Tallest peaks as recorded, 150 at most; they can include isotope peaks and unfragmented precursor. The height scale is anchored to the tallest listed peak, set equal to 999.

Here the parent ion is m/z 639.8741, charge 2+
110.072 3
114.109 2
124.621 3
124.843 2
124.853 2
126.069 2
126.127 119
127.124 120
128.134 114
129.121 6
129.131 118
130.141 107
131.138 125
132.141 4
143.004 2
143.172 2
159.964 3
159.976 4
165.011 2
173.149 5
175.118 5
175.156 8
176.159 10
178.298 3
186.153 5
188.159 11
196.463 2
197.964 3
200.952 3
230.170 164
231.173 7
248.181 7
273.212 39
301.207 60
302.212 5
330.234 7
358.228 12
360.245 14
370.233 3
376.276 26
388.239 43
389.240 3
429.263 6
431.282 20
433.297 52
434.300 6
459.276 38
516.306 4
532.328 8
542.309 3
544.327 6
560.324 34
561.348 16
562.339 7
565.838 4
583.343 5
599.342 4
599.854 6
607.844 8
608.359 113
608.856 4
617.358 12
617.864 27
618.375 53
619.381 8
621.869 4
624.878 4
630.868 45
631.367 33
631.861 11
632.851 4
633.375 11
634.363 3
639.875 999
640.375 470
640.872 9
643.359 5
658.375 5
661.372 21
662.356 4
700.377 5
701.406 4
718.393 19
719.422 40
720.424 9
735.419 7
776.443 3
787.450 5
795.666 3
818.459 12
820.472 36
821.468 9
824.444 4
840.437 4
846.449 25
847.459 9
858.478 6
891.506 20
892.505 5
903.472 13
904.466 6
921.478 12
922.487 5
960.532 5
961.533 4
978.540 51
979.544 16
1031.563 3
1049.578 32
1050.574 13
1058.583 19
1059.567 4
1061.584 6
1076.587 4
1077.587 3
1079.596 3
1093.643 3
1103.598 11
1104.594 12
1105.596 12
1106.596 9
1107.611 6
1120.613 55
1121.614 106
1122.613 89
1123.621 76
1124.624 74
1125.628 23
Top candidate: [+229.1629]-ASATTGQGK[+229.1629]
Conf.: secure, 99%
PTMs: a TMT 6/10/11-plex tag on the N-terminus and a TMT 6/10/11-plex tag on K9; Elemental formula: C48[13C]8H97N13[15N]2O18; Theoretical neutral mass: 1277.7345 Da; Mass error: -0.7 ppm; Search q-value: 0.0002; Protein match: Zinc finger protein 516 (Znf516, Q7TSH3); Position in protein: 494-502; Taxon: Mus musculus; Precursor neutral mass: 1277.734 Da; Order not fixed by the main ion series: none
Ions assigned:
126.127	reporter ion
127.124	reporter ion
128.134	reporter ion
129.131	reporter ion
130.141	reporter ion
131.138	reporter ion
132.141	reporter ion iso1
230.170	intact tag
231.173	intact tag iso1
273.212	a1
301.207	b1
302.212	b1 iso1
360.245	a2
370.233	b2-H2O
376.276	y1
388.239	b2
389.240	b2 iso1
431.282	a3
433.297	y2
434.300	y2 iso1
459.276	b3
532.328	a4
542.309	b4-H2O
544.327	y3-NH3
560.324	b4
618.375	y4
619.381	y4 iso1
630.868	p-H2O++
631.367	p-H2O++ iso1
633.375	a5
639.875	p++
640.375	p++ iso1
640.872	p++ iso2
643.359	b5-H2O
661.372	b5
700.377	b6-H2O
718.393	b6
719.422	y5
720.424	y5 iso1
818.459	a7
820.472	y6
846.449	b7
847.459	b7 iso1
891.506	y7
892.505	y7 iso1
903.472	b8
960.532	y8-H2O
961.533	y8-H2O iso1
978.540	y8
979.544	y8 iso1

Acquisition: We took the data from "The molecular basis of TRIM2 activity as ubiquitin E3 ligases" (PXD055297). Species in the dataset: Homo sapiens and Mus musculus. The study identifies ubiquitination substrates of the E3 ligase TRIM2 with ubiquitin-specific proximity labelling and TMT proteomics in transfected HEK293-T cells, maps TMEM106B ubiquitination sites and interactors, and profiles the full proteome of wild type versus TRIM2/TRIM3 double knockout mouse stem cell-derived neurons. Digested with trypsin. MS/MS fragmentation: HCD.